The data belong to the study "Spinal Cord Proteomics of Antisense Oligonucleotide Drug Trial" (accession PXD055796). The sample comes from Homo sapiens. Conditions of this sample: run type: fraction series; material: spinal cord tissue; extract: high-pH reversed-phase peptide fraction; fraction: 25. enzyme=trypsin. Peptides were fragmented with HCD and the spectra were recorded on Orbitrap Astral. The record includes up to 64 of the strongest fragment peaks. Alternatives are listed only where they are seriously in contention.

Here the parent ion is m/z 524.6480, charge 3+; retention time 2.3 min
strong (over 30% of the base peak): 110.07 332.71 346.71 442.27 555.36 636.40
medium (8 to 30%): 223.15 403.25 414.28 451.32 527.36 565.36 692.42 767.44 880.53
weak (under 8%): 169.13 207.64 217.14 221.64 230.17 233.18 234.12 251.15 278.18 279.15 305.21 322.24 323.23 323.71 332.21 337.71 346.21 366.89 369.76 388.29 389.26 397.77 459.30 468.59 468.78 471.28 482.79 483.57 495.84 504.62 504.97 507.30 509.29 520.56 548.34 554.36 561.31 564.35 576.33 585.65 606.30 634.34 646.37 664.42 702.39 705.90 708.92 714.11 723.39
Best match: (tmtpro)-HLHLMANK(tmtpro) - 99%
Modified residues: a TMTpro tag on the N-terminus and a TMTpro tag on K8
Chemical formula: C58[13C]14H120N16[15N]4O16S
Matched intensity: 68%
Bond coverage: 7 of 7
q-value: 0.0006
From protein: Threonine synthase-like 1 (THNSL1, Q8IYQ7)
Residues: 575-582
Taxon: Homo sapiens
Residues whose order the peaks leave open: none
Fragment ions:
* 110.07 = imm(H)
* 346.71 = b3++
* 442.27 = b1
* 555.36 = b2
* 636.40 = y3
* 767.44 = y4
* 451.32 = y1
* 403.25 = b4++
* 565.36 = y2
* 527.36 = a2
* 414.28 = a1
* 223.15 = internal-LH-CO
* 692.42 = b3
* 880.53 = y5
* 305.21 = intact tag
* 251.15 = internal-LH
* 664.42 = a3
* 468.78 = b5++
* 548.34 = y2-NH3
* 561.31 = b7++
* 278.18 = b2++
* 337.71 = b3-H2O++
* 509.29 = y6++
* 221.64 = b1++